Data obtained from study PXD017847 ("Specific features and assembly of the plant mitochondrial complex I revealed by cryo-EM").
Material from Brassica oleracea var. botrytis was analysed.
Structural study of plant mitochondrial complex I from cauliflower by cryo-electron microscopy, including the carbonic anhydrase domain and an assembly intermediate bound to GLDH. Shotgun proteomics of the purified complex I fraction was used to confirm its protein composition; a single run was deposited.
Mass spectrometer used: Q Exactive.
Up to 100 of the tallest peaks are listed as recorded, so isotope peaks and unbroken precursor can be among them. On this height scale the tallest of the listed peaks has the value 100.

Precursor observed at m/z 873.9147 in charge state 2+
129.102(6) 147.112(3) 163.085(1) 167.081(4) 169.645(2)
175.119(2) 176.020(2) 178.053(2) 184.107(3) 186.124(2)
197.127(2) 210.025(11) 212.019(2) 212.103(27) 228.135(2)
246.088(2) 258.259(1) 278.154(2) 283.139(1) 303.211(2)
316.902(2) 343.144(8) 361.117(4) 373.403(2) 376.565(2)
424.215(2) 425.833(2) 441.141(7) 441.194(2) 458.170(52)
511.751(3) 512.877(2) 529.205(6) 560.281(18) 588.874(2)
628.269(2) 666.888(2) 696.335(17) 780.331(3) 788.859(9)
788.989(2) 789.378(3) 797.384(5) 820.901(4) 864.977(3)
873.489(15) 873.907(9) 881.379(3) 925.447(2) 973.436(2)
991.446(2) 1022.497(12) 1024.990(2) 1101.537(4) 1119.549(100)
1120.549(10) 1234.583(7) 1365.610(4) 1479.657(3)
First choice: VAPNMDPPQTPSAFM[+15.9949]K
Match confidence: 95%
Chemical formula: C76H119N19O24S2
Matched intensity: 75%
Bond coverage: 10 of 15
Observed mass: 1745.815 Da
Annotated peaks:
129.102	y_1-H2O
147.112	y_1
184.107	PN-CO internal
212.103	PN internal
246.088	NM internal
283.139	APN internal
343.144	PNM internal
361.117	NMD internal
424.215	PPQT internal
458.170	PNMD internal
511.751	y_9(2+)
560.281	y_10(2+)
628.269	b_6
696.335	y_6
788.859	y_14(2+)
797.384	y_7
873.907	precursor(2+)
925.447	y_8
1022.497	y_9
1101.537	y_10-H2O
1119.549	y_10
1120.549	y_10 M+1
1234.583	y_11
1365.610	y_12
1479.657	y_13